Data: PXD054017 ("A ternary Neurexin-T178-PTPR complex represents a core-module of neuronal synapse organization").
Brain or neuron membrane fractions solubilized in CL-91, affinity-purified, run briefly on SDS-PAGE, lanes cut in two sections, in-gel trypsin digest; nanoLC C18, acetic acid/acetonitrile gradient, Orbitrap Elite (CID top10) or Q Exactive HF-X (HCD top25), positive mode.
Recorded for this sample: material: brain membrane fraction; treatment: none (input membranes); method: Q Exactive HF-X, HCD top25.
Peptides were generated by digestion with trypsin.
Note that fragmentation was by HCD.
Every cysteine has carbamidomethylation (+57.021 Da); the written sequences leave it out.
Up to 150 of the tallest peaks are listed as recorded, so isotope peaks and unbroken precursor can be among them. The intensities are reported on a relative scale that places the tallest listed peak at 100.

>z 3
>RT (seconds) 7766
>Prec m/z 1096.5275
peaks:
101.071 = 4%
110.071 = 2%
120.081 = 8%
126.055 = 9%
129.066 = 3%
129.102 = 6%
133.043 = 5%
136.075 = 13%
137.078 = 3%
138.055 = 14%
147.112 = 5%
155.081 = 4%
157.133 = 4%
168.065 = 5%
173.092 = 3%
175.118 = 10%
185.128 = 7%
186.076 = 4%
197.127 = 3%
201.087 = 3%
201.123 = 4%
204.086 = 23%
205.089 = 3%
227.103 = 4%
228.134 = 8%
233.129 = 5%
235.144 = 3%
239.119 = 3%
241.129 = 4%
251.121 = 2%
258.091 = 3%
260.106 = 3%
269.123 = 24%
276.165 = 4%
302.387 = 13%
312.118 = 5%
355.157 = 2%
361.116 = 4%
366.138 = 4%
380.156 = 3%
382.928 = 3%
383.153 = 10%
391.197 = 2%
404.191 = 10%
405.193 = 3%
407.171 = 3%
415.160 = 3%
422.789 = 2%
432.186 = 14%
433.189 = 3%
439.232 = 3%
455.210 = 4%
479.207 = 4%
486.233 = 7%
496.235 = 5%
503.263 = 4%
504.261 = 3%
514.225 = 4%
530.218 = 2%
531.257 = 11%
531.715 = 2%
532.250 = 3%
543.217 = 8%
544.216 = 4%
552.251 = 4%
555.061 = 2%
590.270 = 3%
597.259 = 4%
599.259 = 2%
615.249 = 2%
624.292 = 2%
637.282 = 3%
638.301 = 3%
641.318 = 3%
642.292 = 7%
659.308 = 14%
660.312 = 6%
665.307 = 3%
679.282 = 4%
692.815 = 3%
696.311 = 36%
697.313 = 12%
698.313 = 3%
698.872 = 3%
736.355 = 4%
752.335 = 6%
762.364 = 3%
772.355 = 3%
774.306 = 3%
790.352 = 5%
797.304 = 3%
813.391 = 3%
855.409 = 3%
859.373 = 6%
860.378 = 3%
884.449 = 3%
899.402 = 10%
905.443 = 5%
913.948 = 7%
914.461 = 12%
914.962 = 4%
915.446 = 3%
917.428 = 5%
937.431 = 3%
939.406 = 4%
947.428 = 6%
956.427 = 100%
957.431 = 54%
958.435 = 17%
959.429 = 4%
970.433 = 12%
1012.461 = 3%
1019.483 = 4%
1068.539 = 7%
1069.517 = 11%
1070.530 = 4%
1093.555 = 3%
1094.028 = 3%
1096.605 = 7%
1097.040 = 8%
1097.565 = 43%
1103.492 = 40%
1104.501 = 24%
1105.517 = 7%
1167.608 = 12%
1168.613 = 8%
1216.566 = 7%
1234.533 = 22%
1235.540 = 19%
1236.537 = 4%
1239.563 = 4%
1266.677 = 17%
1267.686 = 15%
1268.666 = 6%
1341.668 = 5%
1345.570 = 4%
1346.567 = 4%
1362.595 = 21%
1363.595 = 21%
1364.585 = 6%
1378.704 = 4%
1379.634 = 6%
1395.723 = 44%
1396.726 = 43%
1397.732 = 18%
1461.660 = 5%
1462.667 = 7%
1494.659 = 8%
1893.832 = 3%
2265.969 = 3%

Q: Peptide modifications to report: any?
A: Negative.

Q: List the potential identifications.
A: AIINTFVGHDVVEPGNYVQMFPYPCYTR
Estimated confidence: 0.99
Also possible: none

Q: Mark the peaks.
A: 101.071 [Imm-Q], 110.071 [Imm-H], 120.081 [Imm-F], 133.043 [Imm-C(cam)], 136.075 [Imm-Y], 137.078 [Imm-Y 13C], 155.081 [internal PG], 157.133 [a2+], 175.118 [y1+], 185.128 [b2+], 227.103 [internal EP], 228.134 [internal IN], 258.091 [internal PC], 260.106 [internal QM], 269.123 [internal PGN], 276.165 [y2+], 391.197 [internal YVQ], 407.171 [internal QMF], 432.186 [internal PGNY], 433.189 [internal PGNY 13C], 439.232 [y3+], 531.257 [internal PGNYV], 552.251 [y8++], 599.259 [y4+], 659.308 [internal PGNYVQ], 660.312 [internal PGNYVQ 13C], 679.282 [y5-NH3+], 696.311 [y5+], 697.313 [y5+ 13C], 698.313 [y5+ 13C2], 859.373 [y6+], 860.378 [y6+ 13C], 905.443 [b17-NH3++], 913.948 [b17++], 914.461 [b17++ 13C], 914.962 [b17++ 13C2], 939.406 [y7-NH3+], 956.427 [y7+], 957.431 [y7+ 13C], 958.435 [y7+ 13C2], 959.429 [y7+ 13C3], 1068.539 [b10+], 1103.492 [y8+], 1104.501 [y8+ 13C], 1105.517 [y8+ 13C2], 1167.608 [b11+], 1168.613 [b11+ 13C], 1234.533 [y9+], 1235.540 [y9+ 13C], 1236.537 [y9+ 13C2], 1266.677 [b12+], 1267.686 [b12+ 13C], 1345.570 [y10-NH3+], 1346.567 [y10-NH3+ 13C], 1362.595 [y10+], 1363.595 [y10+ 13C], 1364.585 [y10+ 13C2], 1378.704 [b13-NH3+], 1395.723 [b13+], 1396.726 [b13+ 13C], 1397.732 [b13+ 13C2], 1461.660 [y11+], 1462.667 [y11+ 13C]
Apparently also in the isolation window: EACPELDYFVAFSSVSCGR (2+), giving 201.087 [b2+], 361.116 [b3+], 479.207 [y4+], 665.307 [y6+], 752.335 [y7+], 899.402 [y8+], 970.433 [y9+], 1069.517 [y10+], 1216.566 [y11+], 1379.634 [y12+], 1494.659 [y13+]